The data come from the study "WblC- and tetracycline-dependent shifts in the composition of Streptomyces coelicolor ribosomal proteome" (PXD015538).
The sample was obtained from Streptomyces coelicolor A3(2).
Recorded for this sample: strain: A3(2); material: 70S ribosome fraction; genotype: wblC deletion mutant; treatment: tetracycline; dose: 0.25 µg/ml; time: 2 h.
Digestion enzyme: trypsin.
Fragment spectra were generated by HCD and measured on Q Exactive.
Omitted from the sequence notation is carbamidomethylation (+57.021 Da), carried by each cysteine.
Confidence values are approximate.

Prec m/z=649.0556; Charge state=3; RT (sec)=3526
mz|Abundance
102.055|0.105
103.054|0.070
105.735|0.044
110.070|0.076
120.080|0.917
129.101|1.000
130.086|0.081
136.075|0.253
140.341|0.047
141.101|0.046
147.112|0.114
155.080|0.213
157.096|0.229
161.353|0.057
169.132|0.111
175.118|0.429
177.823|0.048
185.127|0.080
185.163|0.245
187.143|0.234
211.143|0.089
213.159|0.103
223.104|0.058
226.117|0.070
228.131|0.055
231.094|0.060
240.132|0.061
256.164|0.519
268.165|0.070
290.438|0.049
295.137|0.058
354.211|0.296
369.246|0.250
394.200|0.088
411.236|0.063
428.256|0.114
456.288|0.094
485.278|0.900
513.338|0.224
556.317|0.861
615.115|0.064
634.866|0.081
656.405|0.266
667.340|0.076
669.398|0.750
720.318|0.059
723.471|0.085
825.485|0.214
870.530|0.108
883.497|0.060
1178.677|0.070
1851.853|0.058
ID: GVVLLKPASPGTGVIAGGPVR
Probability correct: 90%
PTMs: none | Error: -3.6 ppm | Share of listed intensity explained: 60% | Bonds covered: 9 of 20 | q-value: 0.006 | From protein: Small ribosomal subunit protein uS5 (rpsE, P46790) | Position in protein: 115-135 | Organism: Streptomyces coelicolor | Precursor neutral mass: 1944.145 Da | Termini: one end was not made by the enzyme | Order taken from the database: G1-V2, L5-T12, G13-V14, G18-V20
Assigned peaks: a2 129.101; internal PG 155.080; b2 157.096; y1 175.118; internal IA 185.127; internal VL-CO 185.163; internal VL 213.159; b3 256.164; y3-NH3 354.211; b4 369.246; y4-NH3 411.236; y4 428.256; y5 485.278; y6 556.317; y7 669.398; y9 825.485